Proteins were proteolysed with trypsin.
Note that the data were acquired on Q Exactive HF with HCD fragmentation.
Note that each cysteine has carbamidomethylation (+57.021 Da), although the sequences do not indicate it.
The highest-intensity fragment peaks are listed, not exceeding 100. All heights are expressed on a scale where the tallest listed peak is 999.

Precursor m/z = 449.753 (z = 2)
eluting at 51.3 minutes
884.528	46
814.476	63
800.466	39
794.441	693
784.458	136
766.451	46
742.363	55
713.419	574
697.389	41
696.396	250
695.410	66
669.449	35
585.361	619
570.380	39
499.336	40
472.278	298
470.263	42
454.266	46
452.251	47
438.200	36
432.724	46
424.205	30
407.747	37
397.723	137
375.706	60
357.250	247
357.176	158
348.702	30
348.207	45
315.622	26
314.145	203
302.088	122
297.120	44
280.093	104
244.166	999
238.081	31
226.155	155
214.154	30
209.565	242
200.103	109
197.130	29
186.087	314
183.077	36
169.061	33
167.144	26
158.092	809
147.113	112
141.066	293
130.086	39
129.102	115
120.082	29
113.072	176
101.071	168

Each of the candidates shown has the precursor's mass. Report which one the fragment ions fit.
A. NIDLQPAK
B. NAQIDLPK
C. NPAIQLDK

B.

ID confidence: 0.99
Identified fragments: 101.071 (Imm-Q) | 129.102 (y1-H2O) | 130.086 (y1-NH3) | 147.113 (y1) | 158.092 (a2) | 169.061 (b2-NH3) | 186.087 (b2) | 200.103 (internal AQ) | 226.155 (y2-H2O) | 244.166 (y2) | 297.120 (b3-NH3) | 314.145 (b3) | 348.207 (y6-H2O++) | 348.702 (y6-NH3++) | 357.176 (internal QID) | 357.250 (y3) | 454.266 (y4-H2O) | 470.263 (internal QIDL) | 472.278 (y4) | 585.361 (y5) | 695.410 (y6-H2O) | 696.396 (y6-NH3) | 713.419 (y6) | 766.451 (y7-H2O) | 784.458 (y7)